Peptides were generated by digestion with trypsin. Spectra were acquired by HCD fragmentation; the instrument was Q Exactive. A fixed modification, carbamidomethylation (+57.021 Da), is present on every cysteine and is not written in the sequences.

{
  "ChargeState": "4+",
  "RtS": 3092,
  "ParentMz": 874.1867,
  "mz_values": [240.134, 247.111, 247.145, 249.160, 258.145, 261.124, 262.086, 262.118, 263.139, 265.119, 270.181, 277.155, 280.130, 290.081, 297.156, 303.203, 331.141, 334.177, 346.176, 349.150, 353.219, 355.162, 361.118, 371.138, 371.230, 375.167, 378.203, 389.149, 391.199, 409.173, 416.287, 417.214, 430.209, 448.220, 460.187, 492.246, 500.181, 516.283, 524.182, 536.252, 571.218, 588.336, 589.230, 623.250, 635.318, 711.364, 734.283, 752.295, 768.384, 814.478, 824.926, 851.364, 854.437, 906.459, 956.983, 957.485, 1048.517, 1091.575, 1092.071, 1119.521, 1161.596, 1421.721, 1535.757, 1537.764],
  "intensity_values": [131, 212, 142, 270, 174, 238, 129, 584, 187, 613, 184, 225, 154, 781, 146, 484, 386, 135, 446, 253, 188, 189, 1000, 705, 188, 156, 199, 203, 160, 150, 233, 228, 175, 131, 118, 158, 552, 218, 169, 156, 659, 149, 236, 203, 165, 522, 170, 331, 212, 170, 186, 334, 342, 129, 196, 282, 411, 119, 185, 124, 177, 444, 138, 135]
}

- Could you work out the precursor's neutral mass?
  3492.718 Da, where the mass equals 4 times (m/z − 1.00728).

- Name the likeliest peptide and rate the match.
  EVCEAYVFNSIGIVTYLNPYIGHHEGDIVGK
Match probability: 0.99

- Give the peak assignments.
  y3 +VGK: 303.203
y4 +I: 416.287
y6 +GD: 588.336
y8 +HE: 854.437
y10 +GH: 1048.517
y11 +I: 1161.596
y13 +PY: 1421.721
y13++: 711.364
y14 +N: 1535.757
y14++: 768.384
y15++ +L: 824.926
y16++ +Y: 906.459
y17++ +T: 956.983
y20++ +GIV: 1091.575
b3 +EVC: 389.149
b5 +EA: 589.230
b6 +Y: 752.295
b7 +V: 851.364
b3-H2O: 371.138
b4-H2O: 500.181
b5-H2O: 571.218
b6-H2O: 734.283
internal SIG-H2O: 240.134
internal VF: 247.145
internal YL-CO: 249.160
internal SIG: 258.145
internal PY: 261.124
internal CE-CO: 262.086
internal FN: 262.118
internal YV: 263.139
internal TY: 265.119
internal GIV: 270.181
internal YL: 277.155
internal CE: 290.081
internal FNS-H2O: 331.141
internal AYV: 334.177
internal FNS: 349.150
internal CEA: 361.118
internal SIGI: 371.230
internal NPY: 375.167
internal TYL: 378.203
internal YLN: 391.199
internal VFNS: 448.220
internal VCEA: 460.187
internal TYLN: 492.246
internal CEAY: 524.182
y17++ isotope: 957.485
y20++ isotope: 1092.071

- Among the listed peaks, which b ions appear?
  b3, b5, b6 and b7.

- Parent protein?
  Aspartate ammonia-lyase (aspA, A0AAW4ATN2), residues 410 to 440.

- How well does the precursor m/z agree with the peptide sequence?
  The error is +4.4 ppm, given a calculated m/z of 874.1829.